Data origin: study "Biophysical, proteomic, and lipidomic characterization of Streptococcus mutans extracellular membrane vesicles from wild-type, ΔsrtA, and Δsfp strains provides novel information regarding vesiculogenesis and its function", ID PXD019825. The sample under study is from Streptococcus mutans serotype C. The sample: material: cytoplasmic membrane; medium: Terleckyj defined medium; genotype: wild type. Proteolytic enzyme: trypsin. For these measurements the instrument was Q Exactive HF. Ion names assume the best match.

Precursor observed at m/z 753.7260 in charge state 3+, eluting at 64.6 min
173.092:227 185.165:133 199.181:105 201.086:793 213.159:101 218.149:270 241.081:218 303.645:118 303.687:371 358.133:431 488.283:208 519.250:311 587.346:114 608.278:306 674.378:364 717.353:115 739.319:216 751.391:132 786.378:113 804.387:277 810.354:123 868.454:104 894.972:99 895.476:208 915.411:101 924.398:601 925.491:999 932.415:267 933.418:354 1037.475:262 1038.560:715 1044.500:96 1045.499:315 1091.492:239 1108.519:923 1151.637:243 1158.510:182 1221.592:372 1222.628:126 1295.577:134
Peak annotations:
ion	m/z
y2+	218.149
b3+	358.133
y5+	488.283
b9++	519.250
y6+	587.346
b5+	608.278
y7+	674.378
b6+	739.319
b7+	810.354
y9+	868.454
y18++	894.972
y18++ isotope	895.476
b8+	924.398
y10+	925.491
b9+	1037.475
y11+	1038.560
b10-NH3+	1091.492
b10+	1108.519
y12+	1151.637
b11+	1221.592
Top candidate: DNQIHMANLAIIGGHSVNGVAK [0.99]
Modified residues: none; Matched intensity: 62%; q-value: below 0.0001; Organism: Streptococcus mutans; Neutral mass: 2258.156 Da